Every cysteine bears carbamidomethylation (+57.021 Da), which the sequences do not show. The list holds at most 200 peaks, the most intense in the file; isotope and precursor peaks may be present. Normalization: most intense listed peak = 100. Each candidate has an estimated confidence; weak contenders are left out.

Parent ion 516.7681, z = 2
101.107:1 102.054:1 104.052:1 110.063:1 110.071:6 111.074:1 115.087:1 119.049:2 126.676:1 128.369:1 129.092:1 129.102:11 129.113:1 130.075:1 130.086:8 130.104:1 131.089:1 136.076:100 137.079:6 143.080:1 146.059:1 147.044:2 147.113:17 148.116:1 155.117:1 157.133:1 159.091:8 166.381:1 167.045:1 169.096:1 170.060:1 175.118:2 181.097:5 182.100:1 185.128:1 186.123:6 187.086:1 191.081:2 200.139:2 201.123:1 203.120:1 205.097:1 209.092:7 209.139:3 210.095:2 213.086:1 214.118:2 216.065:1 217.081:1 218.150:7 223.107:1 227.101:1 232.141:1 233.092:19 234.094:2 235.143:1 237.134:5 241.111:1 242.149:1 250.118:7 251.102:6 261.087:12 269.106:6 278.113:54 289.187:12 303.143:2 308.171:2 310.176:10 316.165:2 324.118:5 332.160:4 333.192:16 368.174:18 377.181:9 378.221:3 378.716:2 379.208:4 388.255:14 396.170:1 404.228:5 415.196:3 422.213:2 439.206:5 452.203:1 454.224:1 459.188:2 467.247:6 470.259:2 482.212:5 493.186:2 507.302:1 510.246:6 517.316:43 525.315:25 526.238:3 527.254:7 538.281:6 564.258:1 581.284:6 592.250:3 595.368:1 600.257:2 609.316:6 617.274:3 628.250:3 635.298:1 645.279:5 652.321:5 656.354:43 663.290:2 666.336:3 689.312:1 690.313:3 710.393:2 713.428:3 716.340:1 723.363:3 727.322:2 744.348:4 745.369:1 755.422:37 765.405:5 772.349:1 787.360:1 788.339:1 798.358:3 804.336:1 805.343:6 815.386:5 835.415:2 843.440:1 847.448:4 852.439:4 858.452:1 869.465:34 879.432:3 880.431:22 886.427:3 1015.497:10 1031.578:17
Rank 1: YNVMHVAAK (confidence 99%)
Mods: none | Chemical formula: C46H73N13O12S | Calculated mass: 1031.5222 Da | Precursor error: -0.6 ppm | Share of listed intensity explained: 59% | Cleavages seen: 8 of 8 | Precursor neutral mass: 1031.522 Da | Stretches of unproven order: none
Assigned peaks: 147.113 (y(1)) | 218.150 (y(2)) | 289.187 (y(3)) | 388.255 (y(4)) | 525.315 (y(5)) | 656.354 (y(6)) | 755.422 (y(7)) | 869.465 (y(8)) | 278.113 (b(2)) | 377.181 (b(3)) | 645.279 (b(5)) | 744.348 (b(6)) | 815.386 (b(7)) | 886.427 (b(8)) | 129.102 (y(1)-18) | 130.086 (y(1)-17) | 200.139 (y(2)-18) | 201.123 (y(2)-17) | 852.439 (y(8)-17) | 261.087 (b(2)-17) | 628.250 (b(5)-17) | 727.322 (b(6)-17) | 798.358 (b(7)-17) | 250.118 (a(2)) | 115.087 (internal AA-28) | 143.080 (internal AA) | 186.123 (internal NV-28) | 209.139 (internal HV-28) | 214.118 (internal NV) | 237.134 (internal HV) | 241.111 (internal MH-28) | 242.149 (internal VAA) | 269.106 (internal MH) | 308.171 (internal HVA) | 368.174 (internal VMH) | 379.208 (internal HVAA) | 101.107 (K immonium) | 104.052 (M immonium) | 110.071 (H immonium) | 136.076 (Y immonium) | 111.074 (H immonium 13C) | 131.089 (y(1)-17 13C) | 137.079 (Y immonium 13C) | 148.116 (y(1) 13C)

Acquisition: Enzymatic digestion was performed using trypsin. Spectra from Orbitrap Fusion Lumos.